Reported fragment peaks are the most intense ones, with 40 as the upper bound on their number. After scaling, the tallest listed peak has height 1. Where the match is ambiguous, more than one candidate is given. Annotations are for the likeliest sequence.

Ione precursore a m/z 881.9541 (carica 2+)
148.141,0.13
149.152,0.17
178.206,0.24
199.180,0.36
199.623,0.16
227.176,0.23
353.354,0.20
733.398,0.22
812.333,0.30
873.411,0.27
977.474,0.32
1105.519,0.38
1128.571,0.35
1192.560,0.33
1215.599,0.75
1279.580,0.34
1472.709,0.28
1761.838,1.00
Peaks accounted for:
- 199.180: a2
- 227.176: b2
- 733.398: y6
- 977.474: y8
- 1105.519: y9
- 1192.560: y10
- 1215.599: y11-CH4SO
- 1279.580: y11
Leading candidate: LLGSLSSQEDAVM(+15.99)LQR (confidence 90%)
PTMs: oxidation on M13
Theoretical neutral mass: 1761.8931 Da
Mass error: +0.3 ppm
Bonds covered: 6 of 15

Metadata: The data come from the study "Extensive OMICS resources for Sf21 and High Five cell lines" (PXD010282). The study's record names Spodoptera frugiperda and Trichoplusia ni. Experimental condition: strain: High Five; material: cells; extract: tryptic peptides, high pH reversed-phase prefractionated; method: MaxQuant Andromeda peak list, HCD FTMS. The proteins were cleaved with trypsin. Fragment m/z values are singly charged equivalents where a charge could be assigned, and as recorded otherwise.